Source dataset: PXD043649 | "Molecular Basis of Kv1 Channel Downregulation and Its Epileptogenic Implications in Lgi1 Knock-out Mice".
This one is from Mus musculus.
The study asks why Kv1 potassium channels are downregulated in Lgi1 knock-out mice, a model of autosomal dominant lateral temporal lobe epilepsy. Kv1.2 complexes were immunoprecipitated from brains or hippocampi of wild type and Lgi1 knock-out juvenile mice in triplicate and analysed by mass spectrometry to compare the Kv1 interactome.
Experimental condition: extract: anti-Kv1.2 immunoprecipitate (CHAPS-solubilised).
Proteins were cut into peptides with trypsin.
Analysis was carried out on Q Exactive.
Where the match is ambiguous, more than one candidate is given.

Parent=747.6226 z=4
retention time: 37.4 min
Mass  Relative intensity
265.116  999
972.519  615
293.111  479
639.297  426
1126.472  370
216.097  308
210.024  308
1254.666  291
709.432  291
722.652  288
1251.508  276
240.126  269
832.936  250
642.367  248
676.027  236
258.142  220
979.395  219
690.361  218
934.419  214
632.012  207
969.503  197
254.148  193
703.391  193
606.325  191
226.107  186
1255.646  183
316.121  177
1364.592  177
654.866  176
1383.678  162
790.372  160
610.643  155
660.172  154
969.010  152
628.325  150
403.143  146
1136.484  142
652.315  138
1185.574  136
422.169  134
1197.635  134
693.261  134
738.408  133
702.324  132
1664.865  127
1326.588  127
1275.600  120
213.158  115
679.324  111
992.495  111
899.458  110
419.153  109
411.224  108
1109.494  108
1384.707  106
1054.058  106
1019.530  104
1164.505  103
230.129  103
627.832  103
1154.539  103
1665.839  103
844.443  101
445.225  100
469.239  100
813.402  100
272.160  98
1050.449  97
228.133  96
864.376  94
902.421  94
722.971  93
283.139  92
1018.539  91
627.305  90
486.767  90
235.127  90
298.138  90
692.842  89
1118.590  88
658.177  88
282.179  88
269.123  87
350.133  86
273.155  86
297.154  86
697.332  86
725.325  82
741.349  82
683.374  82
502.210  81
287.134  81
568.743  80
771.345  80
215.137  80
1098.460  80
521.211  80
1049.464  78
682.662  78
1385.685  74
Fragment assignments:
| m/z | ion |
|---|---|
| 230.129 | y4-NH3++ |
| 258.142 | int GSI |
| 265.116 | a2 |
| 273.155 | int SGK |
| 282.179 | int PAI |
| 283.139 | int GPQ |
| 293.111 | b2 |
| 350.133 | b3 |
| 403.143 | int SDEA |
| 411.224 | int PAIE |
| 419.153 | b4-H2O |
| 486.767 | y8++ |
| 627.832 | y11++ |
| 702.324 | b14-NH3++ |
| 738.408 | y6 |
| 813.402 | y23+++ |
| 832.936 | y15++ |
| 969.010 | y18++ |
| 972.519 | y8 |
| 1018.539 | y19++ |
| 1054.058 | y20++ |
| 1118.590 | y21++ |
| 1197.635 | y10 |
| 1254.666 | y11 |
| 1383.678 | y12 |
| 1664.865 | y15 |
Best candidate: YEGSISDEAVSGKPAIEGPQPHVYTISR, 0.90
PTMs: none
Calculated mass: 2986.4672 Da